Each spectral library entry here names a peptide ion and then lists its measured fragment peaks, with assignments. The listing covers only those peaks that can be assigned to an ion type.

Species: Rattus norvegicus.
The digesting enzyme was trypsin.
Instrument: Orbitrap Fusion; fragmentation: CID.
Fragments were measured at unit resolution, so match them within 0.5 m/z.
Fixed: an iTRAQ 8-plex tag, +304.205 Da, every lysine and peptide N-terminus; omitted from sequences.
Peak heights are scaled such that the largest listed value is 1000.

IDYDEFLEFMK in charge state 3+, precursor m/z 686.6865
451.34,"794" y1
582.44,"930" y2
600.87,"317" b7++
665.42,"478" b8++
668.38,"1000" a3
729.45,"318" y3
738.90,"457" b9++
804.40,"200" b10++
858.50,"162" y4
1087.57,"227" b6
How sure: 99%

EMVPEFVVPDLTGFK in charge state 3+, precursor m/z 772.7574
451.39,"320" y1
519.31,"227" b6++
541.34,"1000" y7++
568.80,"670" b7++
598.44,"226" y2
618.42,"454" b8++
655.46,"460" y3
656.46,"170" y3 isotope
664.41,"134" b3
756.47,"367" y4
831.43,"244" b12++
850.92,"129" b13-H2O++
1037.51,"139" b6
1081.68,"925" y7
1082.62,"523" y7 isotope
1136.63,"234" b7
1137.67,"151" b7 isotope
1235.70,"879" b8
1236.71,"473" b8 isotope
How sure: 99%